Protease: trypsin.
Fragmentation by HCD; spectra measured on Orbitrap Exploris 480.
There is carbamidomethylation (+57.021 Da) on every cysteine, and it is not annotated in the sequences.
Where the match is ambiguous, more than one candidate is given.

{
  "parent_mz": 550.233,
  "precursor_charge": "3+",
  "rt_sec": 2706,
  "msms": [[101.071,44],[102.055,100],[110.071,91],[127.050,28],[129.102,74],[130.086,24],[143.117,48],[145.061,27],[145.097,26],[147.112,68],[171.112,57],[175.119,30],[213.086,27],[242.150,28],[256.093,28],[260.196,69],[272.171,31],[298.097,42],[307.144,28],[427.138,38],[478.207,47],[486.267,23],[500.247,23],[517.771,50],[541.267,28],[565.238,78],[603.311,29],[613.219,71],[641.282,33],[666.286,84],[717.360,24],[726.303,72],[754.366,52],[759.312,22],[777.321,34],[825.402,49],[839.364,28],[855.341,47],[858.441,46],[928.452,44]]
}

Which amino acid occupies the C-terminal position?
Lysine, i.e. K.

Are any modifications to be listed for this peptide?
Negative.

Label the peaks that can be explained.
101.071 (Imm-Q); 102.055 (Imm-E); 110.071 (Imm-H); 129.102 (y1-H2O); 130.086 (y1-NH3); 147.112 (y1); 298.097 (b2); 427.138 (b3); 478.207 (y4); 565.238 (y5); 613.219 (b4); 666.286 (y6); 726.303 (b5); 777.321 (y7-NH3); 855.341 (b6)

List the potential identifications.
  CHEWLEQTSGCNK (prob. 99%)

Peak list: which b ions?
b2, b3, b4, b5 and b6.

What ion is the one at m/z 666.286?
m/z 666.286 is identified as y6, representing the last 6 residues (TSGCNK), charge 1+.

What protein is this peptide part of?
Lipopolysaccharide biosynthesis protein (RL0794, Q1ML66, Rhizobium johnstonii), residues 28 to 40 (shared; other genes: 1).

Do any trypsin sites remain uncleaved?
No, none.